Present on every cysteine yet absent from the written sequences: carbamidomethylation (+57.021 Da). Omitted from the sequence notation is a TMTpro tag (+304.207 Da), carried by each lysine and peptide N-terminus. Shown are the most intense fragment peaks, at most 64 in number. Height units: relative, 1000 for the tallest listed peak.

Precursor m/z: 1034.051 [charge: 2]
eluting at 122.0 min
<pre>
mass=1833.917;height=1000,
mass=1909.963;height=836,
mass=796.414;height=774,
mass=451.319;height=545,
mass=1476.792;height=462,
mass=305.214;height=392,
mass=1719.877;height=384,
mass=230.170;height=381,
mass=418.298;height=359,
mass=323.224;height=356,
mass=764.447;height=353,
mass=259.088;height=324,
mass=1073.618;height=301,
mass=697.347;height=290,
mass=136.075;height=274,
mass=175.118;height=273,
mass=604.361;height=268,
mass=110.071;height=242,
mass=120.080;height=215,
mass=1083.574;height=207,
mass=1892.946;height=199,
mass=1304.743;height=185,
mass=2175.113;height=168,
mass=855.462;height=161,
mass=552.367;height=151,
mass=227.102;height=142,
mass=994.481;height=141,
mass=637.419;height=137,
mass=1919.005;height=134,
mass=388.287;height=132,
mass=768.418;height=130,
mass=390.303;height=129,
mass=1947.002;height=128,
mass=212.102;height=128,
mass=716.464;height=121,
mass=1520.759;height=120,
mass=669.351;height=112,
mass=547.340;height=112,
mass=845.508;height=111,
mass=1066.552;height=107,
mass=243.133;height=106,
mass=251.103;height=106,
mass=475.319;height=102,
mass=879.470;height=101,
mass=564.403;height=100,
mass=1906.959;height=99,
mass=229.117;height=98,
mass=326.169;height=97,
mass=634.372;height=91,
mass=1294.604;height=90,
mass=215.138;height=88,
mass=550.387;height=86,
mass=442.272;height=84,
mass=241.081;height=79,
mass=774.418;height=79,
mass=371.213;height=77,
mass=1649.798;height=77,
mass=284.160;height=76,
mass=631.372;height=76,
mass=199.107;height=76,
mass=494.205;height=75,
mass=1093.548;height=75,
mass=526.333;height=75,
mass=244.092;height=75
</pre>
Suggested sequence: LESMNDVEELTTLLR
Posterior probability: 0.99
Formula: C82[13C]7H152N20[15N]2O31S; Calculated mass: 2066.0890 Da; Share of listed intensity explained: 18%; Bonds covered: 8 of 14; From protein: Smoothelin (Smtn, Q921U8); Location: 86-100
Fragment assignments:
  305.214 whole tag
  418.298 b1+
  1073.618 y9+
  175.118 y1+
  994.481 b6+
  390.303 a1+
  716.464 y6+
  1520.759 y13+
  547.340 b2+
  845.508 y7+
  634.372 b3+
  1649.798 y14+
  1093.548 b7+

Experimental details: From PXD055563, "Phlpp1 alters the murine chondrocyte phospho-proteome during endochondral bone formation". Species of origin: Mus musculus. The sample: material: chondrocytes; extract: total protein (unenriched); fraction: 01. Protein digestion was performed with trypsin. Source instrument: Orbitrap Fusion Lumos.